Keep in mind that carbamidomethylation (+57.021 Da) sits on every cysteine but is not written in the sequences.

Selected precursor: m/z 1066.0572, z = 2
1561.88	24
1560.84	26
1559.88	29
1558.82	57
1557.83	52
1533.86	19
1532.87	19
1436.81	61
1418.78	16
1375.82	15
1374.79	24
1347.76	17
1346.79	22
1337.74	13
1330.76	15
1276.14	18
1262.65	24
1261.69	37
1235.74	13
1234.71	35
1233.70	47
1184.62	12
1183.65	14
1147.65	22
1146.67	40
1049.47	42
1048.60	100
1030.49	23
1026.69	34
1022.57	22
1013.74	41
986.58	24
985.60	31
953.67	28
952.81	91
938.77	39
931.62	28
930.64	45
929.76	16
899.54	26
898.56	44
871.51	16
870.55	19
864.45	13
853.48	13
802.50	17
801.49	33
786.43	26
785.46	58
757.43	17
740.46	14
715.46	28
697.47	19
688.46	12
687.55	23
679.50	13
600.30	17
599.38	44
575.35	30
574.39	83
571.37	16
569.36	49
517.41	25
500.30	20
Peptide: [+27.9949]-NLPFVWLSSEENIGSGLLK - 85%
Monoisotopic mass: 2130.0997 Da; Error: +0.1 ppm; Source protein: SWI/SNF chromatin-remodeling complex subunit SWI1 (SWI1, P09547); Species: Saccharomyces cerevisiae; Precursor neutral mass: 2130.100 Da; Order not fixed by the main ion series: N1-L2, P3-F4, S9-E10, S15-K19
Matched peaks: 517.41: y5, 574.39: y6, 687.55: y7, 801.49: y8, 930.64: y9, 1146.67: y11, 1233.70: y12, 1346.79: y13, 1532.87: y14, 938.77: y17++, 500.30: b4, 599.38: b5, 785.46: b6, 898.56: b7, 985.60: b8, 1330.76: b11, 1557.83: b13, 1183.65: b10-H2O, 571.37: a5, 757.43: a6, 870.55: a7, 575.35: y6 M+1, 600.30: b5 M+1, 688.46: y7 M+1, 786.43: b6 M+1, 802.50: y8 M+1, 899.54: b7 M+1, 931.62: y9 M+1, 986.58: b8 M+1, 1147.65: y11 M+1, 1234.71: y12 M+1, 1347.76: y13 M+1, 1533.86: y14 M+1, 1558.82: b13 M+1

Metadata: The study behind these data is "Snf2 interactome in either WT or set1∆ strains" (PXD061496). The sample comes from Saccharomyces cerevisiae. Experimental condition: material: Snf2-GFP affinity purification; extract: GFP nanobody pull-down, in-gel trypsin digest. Protease for the digest: trypsin. The mass spectrometer was Orbitrap Fusion. Fragment masses are of low resolution, good to about 0.5 m/z.